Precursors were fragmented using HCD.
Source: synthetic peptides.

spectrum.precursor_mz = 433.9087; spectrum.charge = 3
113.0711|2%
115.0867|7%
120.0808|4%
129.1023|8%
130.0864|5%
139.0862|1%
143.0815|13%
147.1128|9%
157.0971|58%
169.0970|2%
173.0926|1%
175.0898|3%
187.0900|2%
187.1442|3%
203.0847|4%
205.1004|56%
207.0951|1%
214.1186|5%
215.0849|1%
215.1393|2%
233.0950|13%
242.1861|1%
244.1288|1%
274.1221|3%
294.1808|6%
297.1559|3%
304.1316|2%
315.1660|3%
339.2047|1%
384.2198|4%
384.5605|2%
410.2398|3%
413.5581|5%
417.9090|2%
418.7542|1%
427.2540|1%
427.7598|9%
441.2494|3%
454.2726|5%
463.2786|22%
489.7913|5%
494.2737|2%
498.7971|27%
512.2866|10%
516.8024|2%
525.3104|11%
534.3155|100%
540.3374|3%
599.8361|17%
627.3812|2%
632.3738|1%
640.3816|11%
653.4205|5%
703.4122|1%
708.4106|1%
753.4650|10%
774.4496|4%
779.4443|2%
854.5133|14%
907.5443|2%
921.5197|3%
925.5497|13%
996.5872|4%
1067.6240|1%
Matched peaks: 115.0867 -> AA-CO internal | 120.0808 -> F immonium | 129.1023 -> y1-H2O+ | 130.0864 -> y1-NH3+ | 143.0815 -> AA internal | 147.1128 -> y1+ | 173.0926 -> AT internal | 175.0898 -> MA-CO internal | 187.1442 -> TL-CO internal | 203.0847 -> MA internal | 205.1004 -> a2+ | 214.1186 -> AAA internal | 215.0849 -> b2-H2O+ | 215.1393 -> TL internal | 233.0950 -> b2+ | 242.1861 -> LK internal | 244.1288 -> AAT internal | 274.1221 -> MAA internal | 294.1808 -> y2+ | 304.1316 -> b3+ | 315.1660 -> AAAT internal | 418.7542 -> y7-H2O++ | 427.7598 -> y7++ | 441.2494 -> y3+ | 454.2726 -> y8-H2O++ | 463.2786 -> y8++ | 489.7913 -> y9-H2O++ | 494.2737 -> y4-H2O+ | 498.7971 -> y9++ | 512.2866 -> y4+ | 525.3104 -> y10-H2O++ | 534.3155 -> y10++ | 599.8361 -> y11++ | 640.3816 -> y5+ | 753.4650 -> y6+ | 854.5133 -> y7+ | 907.5443 -> y8-H2O+ | 925.5497 -> y8+ | 996.5872 -> y9+ | 1067.6240 -> y10+
Match: TMAAATLKAFFK
Certainty: 99%
Modifications: none
Theoretical neutral mass: 1298.7057 Da
Explained intensity: 79%
Measured neutral mass: 1298.704 Da
Order not shown by the fragments: none